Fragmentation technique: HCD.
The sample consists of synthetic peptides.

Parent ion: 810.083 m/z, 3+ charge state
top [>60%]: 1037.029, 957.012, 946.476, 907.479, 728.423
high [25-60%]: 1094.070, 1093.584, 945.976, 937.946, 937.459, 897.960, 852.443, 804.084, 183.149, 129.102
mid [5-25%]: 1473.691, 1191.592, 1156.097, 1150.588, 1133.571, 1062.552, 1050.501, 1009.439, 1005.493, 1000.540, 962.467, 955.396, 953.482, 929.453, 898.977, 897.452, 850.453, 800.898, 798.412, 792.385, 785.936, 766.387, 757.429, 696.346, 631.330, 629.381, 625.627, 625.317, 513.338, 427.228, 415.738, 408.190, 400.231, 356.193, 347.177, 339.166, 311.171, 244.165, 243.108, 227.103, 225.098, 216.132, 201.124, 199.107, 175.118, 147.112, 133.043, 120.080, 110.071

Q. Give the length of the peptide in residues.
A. 21 residues.

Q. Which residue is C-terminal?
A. R, arginine.

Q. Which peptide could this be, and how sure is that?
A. QNLC(cam)VNEDVRSLGSVQLINNR (prob. 99%)

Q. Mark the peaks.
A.
728.42	y13^2+
907.48	y16^2+
1037.03	y18^2+
957.01	y17^2+
804.08	precursor-H2O^3+
175.12	y1
757.43	y6
243.11	b2
850.45	y15^2+
356.19	b3
785.94	y14^2+
955.40	b8-H2O
339.17	b3-NH3
1150.59	y20^2+
225.10	b2-H2O
201.12	int. SL
133.04	imm(C(cam))

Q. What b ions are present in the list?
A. b2 and b3.